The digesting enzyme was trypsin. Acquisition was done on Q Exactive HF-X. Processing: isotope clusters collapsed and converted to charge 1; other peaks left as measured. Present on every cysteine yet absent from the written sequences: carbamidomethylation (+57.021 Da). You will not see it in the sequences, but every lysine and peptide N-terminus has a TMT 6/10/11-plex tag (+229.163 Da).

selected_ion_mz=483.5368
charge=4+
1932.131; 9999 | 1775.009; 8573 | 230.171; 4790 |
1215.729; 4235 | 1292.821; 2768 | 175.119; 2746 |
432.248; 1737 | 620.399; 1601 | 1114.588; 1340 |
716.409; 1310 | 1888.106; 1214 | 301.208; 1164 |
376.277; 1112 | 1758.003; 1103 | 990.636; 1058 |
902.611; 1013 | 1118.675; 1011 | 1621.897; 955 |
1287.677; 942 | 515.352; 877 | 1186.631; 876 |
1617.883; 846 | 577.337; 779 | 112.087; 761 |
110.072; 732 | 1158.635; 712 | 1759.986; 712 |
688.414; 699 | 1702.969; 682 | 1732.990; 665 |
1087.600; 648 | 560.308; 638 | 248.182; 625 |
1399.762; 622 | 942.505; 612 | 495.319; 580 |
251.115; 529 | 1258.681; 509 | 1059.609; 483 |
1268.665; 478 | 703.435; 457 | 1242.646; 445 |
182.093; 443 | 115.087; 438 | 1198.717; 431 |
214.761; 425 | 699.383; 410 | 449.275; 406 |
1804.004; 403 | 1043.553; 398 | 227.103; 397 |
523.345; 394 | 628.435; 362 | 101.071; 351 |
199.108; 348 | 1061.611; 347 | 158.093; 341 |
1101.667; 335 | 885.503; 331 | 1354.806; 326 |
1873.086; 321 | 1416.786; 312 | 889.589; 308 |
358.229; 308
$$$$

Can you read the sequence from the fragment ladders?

The precursor has m/z 483.5368 and charge 4+, which gives a neutral mass of 1930.118 Da.

Here is the y series, read from the C-terminus and starting from water plus a proton (19.018):
y1 175.119: +156.101 = R
y(n) 1118.675: +943.556 = a gap of unknown composition
y(n) 1215.729: +97.054 = P
Going from the last y ion to the whole peptide (MH+): 715.40 = a gap of unknown composition

Stepping through the b ions from the N-terminus, beginning from a proton (1.007):
b1 301.208: +300.201 = A with the terminal +229.16
b2 432.248: +131.040 = M
b3 560.308: +128.060 = Q
b4 716.409: +156.101 = R
b6 942.505: +226.096 = a gap (could be E + P, in either order)
b7 1043.553: +101.048 = T
b8 1114.588: +71.035 = A
b(n) 1399.762: +285.174 = a gap of unknown composition
How far from the last b ion to MH+ minus water? 513.35 = a gap (could be K(+229.16) + R, in either order)

Between the cleavages of b 942.505 and y 1118.675, by the precursor mass: 129.05 = E
Between the cleavages of b 1399.762 and y 175.119, by the precursor mass: 357.25 = K(+229.16)

These singly charged ions give only part of the sequence: AMQRPETA{285.174}KR.

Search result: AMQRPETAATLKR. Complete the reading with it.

- ATL: calculated 285.169, observed 285.174
Calculated mass 1930.119 Da; observed 1930.118 Da.

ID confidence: very strong, 99%
Ions assigned: {"230.171": "tag ion", "1215.729": "y9", "175.119": "y1", "432.248": "b2", "1114.588": "b8", "716.409": "b4", "301.208": "b1", "1118.675": "y8", "515.352": "y2-NH3", "112.087": "imm. R-NH3", "688.414": "a4", "560.308": "b3", "1399.762": "b11", "942.505": "b6", "495.319": "y7 2+", "1268.665": "b10-H2O", "699.383": "b4-NH3", "1043.553": "b7", "628.435": "y3-NH3", "101.071": "imm. Q", "158.093": "y1-NH3", "1354.806": "y10-NH3"}